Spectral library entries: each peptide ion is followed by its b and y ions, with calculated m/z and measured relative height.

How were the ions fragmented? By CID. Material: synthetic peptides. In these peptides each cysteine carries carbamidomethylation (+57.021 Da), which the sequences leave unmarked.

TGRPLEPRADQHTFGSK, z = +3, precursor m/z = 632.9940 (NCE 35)
234.145 0.8% = y2
263.161 0.3% = b5++
270.145 0.4% = y5++
291.166 1.6% = y3
315.178 3.6% = b3
376.208 1.2% = b7++
412.230 0.7% = b4
438.235 3.9% = y4
454.259 2.8% = b8++
460.217 1.0% = y8++
495.736 2.6% = y9++
525.314 4.3% = b5
539.282 5.8% = y5
547.291 23.2% = b10++
573.786 4.8% = y10++
611.320 9.8% = b11++
622.313 100.0% = y11++
654.357 56.4% = b6
676.341 3.3% = y6
679.850 2.5% = b12++
686.834 1.5% = y12++
730.374 2.9% = b13++
743.376 1.5% = y13++
751.410 1.4% = b7
791.902 6.2% = y14++
803.908 6.5% = b14++
804.400 10.8% = y7
832.419 6.5% = b15++
875.935 3.8% = b16++
898.464 0.7% = y16++
907.511 0.7% = b8
919.427 0.8% = y8
978.548 0.8% = b9
990.464 2.2% = y9
1093.575 0.7% = b10
1243.618 0.2% = y11
1358.692 0.1% = b12

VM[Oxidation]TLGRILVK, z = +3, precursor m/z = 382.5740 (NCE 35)
147.113 6.0% = y1
180.136 0.2% = y3++
246.181 1.7% = y2
247.111 12.0% = b2
314.729 1.0% = y5++
337.686 2.1% = b6++
348.159 3.4% = b3
359.265 2.0% = y3
394.228 3.4% = b7++
399.782 8.1% = y7++
450.305 100.0% = y8++
450.770 78.0% = b8++
461.243 2.2% = b4
500.305 6.9% = b9++
518.264 0.8% = b5
523.823 57.7% = y9++
628.450 0.1% = y5
674.365 0.5% = b6
685.472 2.2% = y6
787.449 0.7% = b7
798.556 0.3% = y7
899.604 0.1% = y8
900.534 3.0% = b8

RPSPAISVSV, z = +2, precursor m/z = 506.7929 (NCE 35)
205.118 42.6% = y2
254.161 4.2% = b2
255.145 0.6% = b5++
304.187 4.2% = y3
311.687 0.4% = b6++
341.193 1.9% = b3
355.203 3.6% = b7++
391.219 21.7% = y4
404.737 19.6% = b8++
438.246 0.8% = b4
448.253 100.0% = b9++
509.283 0.9% = b5
575.340 0.1% = y6
622.367 53.5% = b6
672.393 2.0% = y7
709.399 14.8% = b7
759.425 2.6% = y8
808.468 76.2% = b8
856.477 0.1% = y9
895.500 9.4% = b9